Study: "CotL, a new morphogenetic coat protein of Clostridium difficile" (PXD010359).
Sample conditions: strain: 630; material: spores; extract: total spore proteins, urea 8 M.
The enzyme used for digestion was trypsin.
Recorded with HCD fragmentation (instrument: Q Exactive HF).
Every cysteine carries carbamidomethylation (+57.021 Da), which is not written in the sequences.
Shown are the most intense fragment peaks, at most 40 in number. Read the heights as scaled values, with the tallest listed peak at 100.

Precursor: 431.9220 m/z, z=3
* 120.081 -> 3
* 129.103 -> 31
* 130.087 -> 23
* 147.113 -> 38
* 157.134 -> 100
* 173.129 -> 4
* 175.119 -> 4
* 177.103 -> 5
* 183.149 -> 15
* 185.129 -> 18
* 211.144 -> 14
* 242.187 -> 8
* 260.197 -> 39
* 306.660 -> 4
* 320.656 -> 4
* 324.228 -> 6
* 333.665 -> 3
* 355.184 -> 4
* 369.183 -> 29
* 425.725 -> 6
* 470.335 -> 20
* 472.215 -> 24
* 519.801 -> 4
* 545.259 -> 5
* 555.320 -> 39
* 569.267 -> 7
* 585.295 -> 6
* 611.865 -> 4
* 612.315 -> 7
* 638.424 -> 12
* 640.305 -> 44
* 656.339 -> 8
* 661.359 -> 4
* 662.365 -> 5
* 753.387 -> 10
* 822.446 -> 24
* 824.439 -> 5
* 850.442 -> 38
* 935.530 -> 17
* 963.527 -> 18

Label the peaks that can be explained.
y1 +K	147.113
y2 +L	260.197
y4 +PI	470.335
y6 +PA	638.424
y9²⁺ +ERD	519.801
y10²⁺ +A	555.320
y11²⁺ +L	611.865
b2 +AL	185.129
b6	656.339
b7 +P	753.387
y1-H2O	129.103
y1-NH3	130.087
y2-H2O	242.187
a2	157.134
internal PI-CO	183.149
internal PI	211.144
internal PIL	324.228
internal AERD	472.215

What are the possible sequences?
* ALAERDPAPILK [firm, 99%]

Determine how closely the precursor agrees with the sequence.
Using the theoretical m/z of 431.9224, one obtains an error of -0.8 ppm.

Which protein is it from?
Bifunctional carbon monoxide dehydrogenase/acetyl-CoA synthase, methyltransferase subunit (CD630_07270, Q189S6), residues 21 to 32.